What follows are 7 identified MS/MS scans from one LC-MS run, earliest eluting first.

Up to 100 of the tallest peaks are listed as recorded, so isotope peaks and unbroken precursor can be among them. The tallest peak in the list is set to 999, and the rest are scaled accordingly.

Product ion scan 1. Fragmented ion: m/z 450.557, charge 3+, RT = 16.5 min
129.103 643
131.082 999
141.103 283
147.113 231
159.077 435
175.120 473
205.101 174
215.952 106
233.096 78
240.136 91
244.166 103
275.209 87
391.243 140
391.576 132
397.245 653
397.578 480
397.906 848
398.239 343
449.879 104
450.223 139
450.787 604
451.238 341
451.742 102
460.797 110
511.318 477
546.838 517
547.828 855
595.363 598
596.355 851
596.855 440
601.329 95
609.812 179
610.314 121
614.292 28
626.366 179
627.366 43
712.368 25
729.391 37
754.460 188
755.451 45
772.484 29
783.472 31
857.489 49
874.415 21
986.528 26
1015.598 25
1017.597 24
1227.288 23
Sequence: MTMEKQKDNPK
Probability: 0.90
Elemental formula: C55H96N16O19S2 | Bonds covered: 8 of 10 | Precursor neutral mass: 1348.649 Da
Fragment matches:
147.113: y1 +K
244.166: y2 +P
601.329: y5 +KDN
729.391: y6 +Q
857.489: y7 +K
986.528: y8 +E
609.812: y10²⁺ +TM
233.096: b2 +MT
129.103: y1-H2O
712.368: y6-NH3
205.101: a2
610.314: y10²⁺ iso1

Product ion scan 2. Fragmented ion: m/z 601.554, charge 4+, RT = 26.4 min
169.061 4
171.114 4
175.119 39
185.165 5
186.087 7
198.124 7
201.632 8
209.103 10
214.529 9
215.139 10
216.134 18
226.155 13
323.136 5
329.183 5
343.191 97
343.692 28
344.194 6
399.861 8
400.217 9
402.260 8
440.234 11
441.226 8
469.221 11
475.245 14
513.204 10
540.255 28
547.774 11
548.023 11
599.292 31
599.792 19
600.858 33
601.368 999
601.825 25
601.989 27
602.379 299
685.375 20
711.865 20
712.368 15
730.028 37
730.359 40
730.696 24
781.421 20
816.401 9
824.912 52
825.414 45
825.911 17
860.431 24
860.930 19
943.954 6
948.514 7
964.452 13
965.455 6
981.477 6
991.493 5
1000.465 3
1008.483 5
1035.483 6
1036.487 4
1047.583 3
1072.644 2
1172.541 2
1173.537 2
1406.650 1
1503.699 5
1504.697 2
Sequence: SKPSFHAPEPKPHYDPADRAR
Probability: 0.99
Elemental formula: C107H159N33O31 | Bonds covered: 10 of 20 | Precursor neutral mass: 2402.187 Da
Fragment matches:
175.119: y1 +R
402.260: y3 +RA
201.632: y3²⁺
685.375: y6 +PAD
343.191: y6²⁺
599.292: y10²⁺
399.861: y10³⁺
711.865: y12²⁺ +PK
824.912: y14²⁺ +PE
860.431: y15²⁺ +A
730.028: y19³⁺
547.774: y19⁴⁺
216.134: b2 +SK
400.217: b4 +PS
981.477: b9
943.954: b17²⁺
816.401: y14-NH3²⁺
198.124: b2-H2O
964.452: b9-NH3
209.103: int(HA)
226.155: int(KP)
469.221: int(PSFH)
540.255: int(PSFHA)
343.692: y6²⁺ iso1
344.194: y6²⁺ iso2
548.023: y19⁴⁺ iso1
599.792: y10²⁺ iso1
712.368: y12²⁺ iso1
730.359: y19³⁺ iso1
730.696: y19³⁺ iso2
825.414: y14²⁺ iso1
825.911: y14²⁺ iso2
860.930: y15²⁺ iso1
965.455: b9-NH3 iso1

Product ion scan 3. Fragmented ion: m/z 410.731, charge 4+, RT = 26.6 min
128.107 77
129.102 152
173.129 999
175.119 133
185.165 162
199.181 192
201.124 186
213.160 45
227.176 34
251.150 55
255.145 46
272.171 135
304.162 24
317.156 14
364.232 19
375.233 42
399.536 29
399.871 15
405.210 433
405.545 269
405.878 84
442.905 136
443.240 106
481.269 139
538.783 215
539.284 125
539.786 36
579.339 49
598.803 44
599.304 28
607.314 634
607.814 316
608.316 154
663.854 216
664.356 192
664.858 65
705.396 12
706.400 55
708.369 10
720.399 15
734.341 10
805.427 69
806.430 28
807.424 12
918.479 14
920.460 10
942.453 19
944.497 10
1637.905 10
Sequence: TVILHDRPEVAHPR
Probability: 0.99
Elemental formula: C72H118N24O20 | Bonds covered: 10 of 13 | Precursor neutral mass: 1638.895 Da
Fragment matches:
175.119: y1 +R
272.171: y2 +P
579.339: y5 +VAH
708.369: y6 +E
805.427: y7 +P
481.269: y8²⁺ +R
538.783: y9²⁺ +D
607.314: y10²⁺ +H
405.210: y10³⁺
663.854: y11²⁺ +L
442.905: y11³⁺
720.399: y12²⁺ +I
201.124: b2 +TV
255.145: y2-NH3
944.497: y8-NH3
598.803: y10-NH3²⁺
173.129: a2
185.165: int(VI-CO)
199.181: int(IL-CO)
213.160: int(VI)
227.176: int(IL)
251.150: int(LH)
364.232: int(ILH)
405.545: y10³⁺ iso1
405.878: y10³⁺ iso2
443.240: y11³⁺ iso1
539.284: y9²⁺ iso1
539.786: y9²⁺ iso2
599.304: y10-NH3²⁺ iso1
607.814: y10²⁺ iso1
608.316: y10²⁺ iso2
664.356: y11²⁺ iso1
664.858: y11²⁺ iso2
806.430: y7 iso1

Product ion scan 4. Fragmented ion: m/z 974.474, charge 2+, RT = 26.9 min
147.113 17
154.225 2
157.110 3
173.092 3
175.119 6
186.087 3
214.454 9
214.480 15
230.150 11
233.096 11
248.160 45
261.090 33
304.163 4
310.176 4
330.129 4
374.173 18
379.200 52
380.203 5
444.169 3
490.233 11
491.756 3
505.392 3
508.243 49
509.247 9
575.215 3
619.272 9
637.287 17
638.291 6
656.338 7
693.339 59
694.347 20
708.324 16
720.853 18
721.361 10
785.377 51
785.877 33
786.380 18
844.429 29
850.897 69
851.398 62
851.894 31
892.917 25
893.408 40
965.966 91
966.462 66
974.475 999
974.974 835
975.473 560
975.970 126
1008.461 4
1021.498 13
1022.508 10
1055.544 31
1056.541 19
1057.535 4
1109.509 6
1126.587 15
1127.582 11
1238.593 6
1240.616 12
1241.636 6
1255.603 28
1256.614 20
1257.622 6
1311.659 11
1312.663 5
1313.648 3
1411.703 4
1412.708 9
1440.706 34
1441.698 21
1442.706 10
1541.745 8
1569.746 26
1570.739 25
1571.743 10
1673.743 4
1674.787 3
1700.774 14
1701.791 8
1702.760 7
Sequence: MEIYRPHKANAEEMTK
Probability: 0.99
Elemental formula: C83H134N24O26S2 | Bonds covered: 13 of 15 | Precursor neutral mass: 1946.933 Da
Fragment matches:
147.113: y1 +K
248.160: y2 +T
379.200: y3 +M
508.243: y4 +E
637.287: y5 +E
708.324: y6 +A
893.408: y8 +AN
1021.498: y9 +K
1255.603: y11 +PH
1411.703: y12 +R
844.429: y14²⁺ +IY
261.090: b2 +ME
374.173: b3 +I
693.339: b5 +YR
1055.544: b8 +PHK
1126.587: b9 +A
1240.616: b10 +N
1311.659: b11 +A
656.338: b11²⁺
1440.706: b12 +E
720.853: b12²⁺
1569.746: b13 +E
785.377: b13²⁺
1700.774: b14 +M
850.897: b14²⁺
230.150: y2-H2O
490.233: y4-H2O
619.272: y5-H2O
1238.593: y11-NH3
892.917: b15-NH3²⁺
233.096: a2
1412.708: a12
1541.745: a13
965.966: precursor-NH3²⁺
974.475: precursor²⁺
186.087: int(AN)
330.129: int(AEE)
444.169: int(NAEE)
380.203: y3 iso1
509.247: y4 iso1
638.291: y5 iso1
694.347: b5 iso1
721.361: b12²⁺ iso1
785.877: b13²⁺ iso1
786.380: b13²⁺ iso2
851.398: b14²⁺ iso1
851.894: b14²⁺ iso2
966.462: precursor-NH3²⁺ iso1
974.974: precursor²⁺ iso1
975.473: precursor²⁺ iso2
975.970: precursor²⁺ iso3
1022.508: y9 iso1
1056.541: b8 iso1
1127.582: b9 iso1
1256.614: y11 iso1
1257.622: y11 iso2
1312.663: b11 iso1
1441.698: b12 iso1
1442.706: b12 iso2
1570.739: b13 iso1
1571.743: b13 iso2
1701.791: b14 iso1

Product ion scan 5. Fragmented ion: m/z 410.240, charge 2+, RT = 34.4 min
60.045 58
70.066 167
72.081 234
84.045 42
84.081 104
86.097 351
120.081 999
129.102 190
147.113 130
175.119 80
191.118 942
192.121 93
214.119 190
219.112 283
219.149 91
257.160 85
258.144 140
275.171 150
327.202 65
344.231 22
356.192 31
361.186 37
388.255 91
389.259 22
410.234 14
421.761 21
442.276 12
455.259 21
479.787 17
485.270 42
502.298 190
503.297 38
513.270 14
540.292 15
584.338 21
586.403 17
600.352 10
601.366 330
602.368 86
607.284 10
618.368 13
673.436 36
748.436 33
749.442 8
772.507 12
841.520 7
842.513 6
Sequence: AFVNIQK
Probability: 0.99
Elemental formula: C38H62N10O10 | Bonds covered: 6 of 6 | Precursor neutral mass: 818.465 Da
Fragment matches:
147.113: y1 +K
275.171: y2 +Q
388.255: y3 +I
502.298: y4 +N
601.366: y5 +V
748.436: y6 +F
219.112: b2 +AF
129.102: y1-H2O
257.160: y2-H2O
258.144: y2-NH3
485.270: y4-NH3
584.338: y5-NH3
191.118: a2
214.119: int(VN)
327.202: int(VNI)
356.192: int(NIQ)
361.186: int(FVN)
455.259: int(VNIQ)
72.081: immonium V
84.045: immonium Q-NH3
84.081: immonium K-NH3
86.097: immonium L/I
120.081: immonium F
192.121: a2 iso1
389.259: y3 iso1
503.297: y4 iso1
602.368: y5 iso1
749.442: y6 iso1

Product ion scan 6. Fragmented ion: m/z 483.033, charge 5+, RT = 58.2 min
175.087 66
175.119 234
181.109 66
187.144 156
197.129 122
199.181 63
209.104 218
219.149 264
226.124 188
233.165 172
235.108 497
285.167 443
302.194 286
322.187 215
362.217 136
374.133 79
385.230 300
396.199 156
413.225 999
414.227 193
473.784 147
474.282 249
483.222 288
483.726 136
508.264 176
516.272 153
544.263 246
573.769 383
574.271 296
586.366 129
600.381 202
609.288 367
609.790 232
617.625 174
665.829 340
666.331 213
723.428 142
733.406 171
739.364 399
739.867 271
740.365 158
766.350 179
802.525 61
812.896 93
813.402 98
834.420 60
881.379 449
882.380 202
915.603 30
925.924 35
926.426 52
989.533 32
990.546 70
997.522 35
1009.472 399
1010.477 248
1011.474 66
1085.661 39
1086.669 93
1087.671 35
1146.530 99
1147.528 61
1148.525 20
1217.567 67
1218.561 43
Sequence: RQQMQDFFLAHKDEEWFR
Probability: 0.99
Elemental formula: C109H155N31O30S | Bonds covered: 14 of 17 | Precursor neutral mass: 2410.129 Da
Fragment matches:
175.119: y1 +R
322.187: y2 +F
508.264: y3 +W
766.350: y5 +EE
881.379: y6 +D
1009.472: y7 +K
1146.530: y8 +H
573.769: y8²⁺
1217.567: y9 +A
609.288: y9²⁺
665.829: y10²⁺ +L
739.364: y11²⁺ +F
812.896: y12²⁺ +F
285.167: b2 +RQ
413.225: b3 +Q
544.263: b4 +M
925.924: y14-NH3²⁺
396.199: b3-NH3
385.230: a3
516.272: a4
181.109: int(AH-CO)
209.104: int(AH)
414.227: b3 iso1
574.271: y8²⁺ iso1
609.790: y9²⁺ iso1
666.331: y10²⁺ iso1
739.867: y11²⁺ iso1
740.365: y11²⁺ iso2
813.402: y12²⁺ iso1
882.380: y6 iso1
926.426: y14-NH3²⁺ iso1
1010.477: y7 iso1
1011.474: y7 iso2
1147.528: y8 iso1
1148.525: y8 iso2
1218.561: y9 iso1

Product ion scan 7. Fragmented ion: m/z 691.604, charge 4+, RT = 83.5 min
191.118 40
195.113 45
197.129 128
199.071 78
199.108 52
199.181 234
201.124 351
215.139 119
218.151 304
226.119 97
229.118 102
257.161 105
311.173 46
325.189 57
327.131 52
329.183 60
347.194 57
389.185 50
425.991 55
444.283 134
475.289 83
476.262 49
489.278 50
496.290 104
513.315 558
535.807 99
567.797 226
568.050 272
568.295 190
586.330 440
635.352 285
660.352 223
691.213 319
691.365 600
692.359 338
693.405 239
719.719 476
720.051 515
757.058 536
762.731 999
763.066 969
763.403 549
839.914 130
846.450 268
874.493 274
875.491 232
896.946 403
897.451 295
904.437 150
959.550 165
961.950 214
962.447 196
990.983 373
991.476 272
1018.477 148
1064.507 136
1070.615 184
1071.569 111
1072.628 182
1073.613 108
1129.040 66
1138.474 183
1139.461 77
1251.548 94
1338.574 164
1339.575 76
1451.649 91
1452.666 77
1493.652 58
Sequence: TVSTDEERFASDLIEPVTLDTPLSK
Probability: 0.90
Elemental formula: C120H195N29O45 | Bonds covered: 7 of 24 | Precursor neutral mass: 2762.387 Da
Fragment matches:
444.283: y4
660.352: y6 +DT
874.493: y8 +TL
1070.615: y10 +PV
535.807: y10²⁺
201.124: b2 +TV
1338.574: b12
1451.649: b13 +L
875.491: y8 iso1
1339.575: b12 iso1

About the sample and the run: organism=Mus musculus. The study asks how the Xist-binding protein SPEN mediates gene silencing during X-chromosome loss of activity in mouse embryos and embryonic stem cells. Proteomics after GFP-trap pull-down from nuclear extracts was used to identify protein partners of SPEN's SPOC domain. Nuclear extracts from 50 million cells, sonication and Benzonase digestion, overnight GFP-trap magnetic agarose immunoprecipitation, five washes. Recorded for this sample: material: nuclear extract; extract: GFP-trap immunoprecipitate. Digestion was done with trypsin. The mass spectrometer used was Q Exactive HF-X, with HCD as the fragmentation method.